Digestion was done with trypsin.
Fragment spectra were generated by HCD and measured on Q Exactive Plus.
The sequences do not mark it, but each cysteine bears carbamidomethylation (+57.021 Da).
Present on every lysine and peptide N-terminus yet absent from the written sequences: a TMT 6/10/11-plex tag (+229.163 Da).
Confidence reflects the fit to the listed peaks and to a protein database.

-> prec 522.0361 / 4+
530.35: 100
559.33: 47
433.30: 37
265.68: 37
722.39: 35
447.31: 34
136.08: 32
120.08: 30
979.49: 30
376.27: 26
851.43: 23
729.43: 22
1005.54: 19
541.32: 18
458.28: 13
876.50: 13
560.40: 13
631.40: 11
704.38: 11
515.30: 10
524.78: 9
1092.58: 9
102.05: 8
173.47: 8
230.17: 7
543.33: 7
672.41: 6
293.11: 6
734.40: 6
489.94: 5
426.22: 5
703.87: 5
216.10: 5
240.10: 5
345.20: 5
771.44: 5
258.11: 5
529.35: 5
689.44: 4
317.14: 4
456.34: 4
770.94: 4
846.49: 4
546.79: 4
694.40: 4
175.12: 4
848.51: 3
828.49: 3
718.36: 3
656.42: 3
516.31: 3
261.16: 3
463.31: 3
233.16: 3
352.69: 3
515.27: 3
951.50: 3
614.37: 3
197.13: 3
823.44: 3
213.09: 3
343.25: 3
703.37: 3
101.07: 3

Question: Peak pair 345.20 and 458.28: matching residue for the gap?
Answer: Gap: 113.08 | Match: leucine or isoleucine (L/I) | Residue mass: 113.08

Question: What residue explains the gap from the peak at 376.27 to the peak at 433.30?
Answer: The gap comes to 57.03. The residue that fits is glycine (G), residue mass 57.02.

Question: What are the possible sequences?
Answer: DLTYEQLFSQTPGK (99%)

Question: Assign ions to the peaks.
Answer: 530.35 is y3 | 559.33 is b3 | 433.30 is y2 | 265.68 is y3 2+ | 722.39 is b4 | 136.08 is immonium Y | 120.08 is immonium F | 979.49 is b6 | 376.27 is y1 | 851.43 is b5 | 541.32 is b3-H2O | 458.28 is b2 | 631.40 is y4 | 704.38 is b4-H2O | 1092.58 is b7 | 102.05 is immonium E | 230.17 is cleaved tag | 293.11 is internal YE | 216.10 is internal SQ | 240.10 is internal EQ-H2O | 345.20 is b1 | 258.11 is internal EQ | 317.14 is internal SQT | 846.49 is y6 | 694.40 is a4 | 261.16 is internal LF | 233.16 is internal LF-CO | 951.50 is a6 | 614.37 is y4-NH3 | 823.44 is a5 | 101.07 is immonium Q
Probably co-isolated: IITDGFEIAK (3+, m/z 522.32): 447.31 is y2 | 456.34 is b2 | 560.40 is y3 | 672.41 is b4 | 689.44 is y4 | 729.43 is b5 | 876.50 is b6 | 1005.54 is b7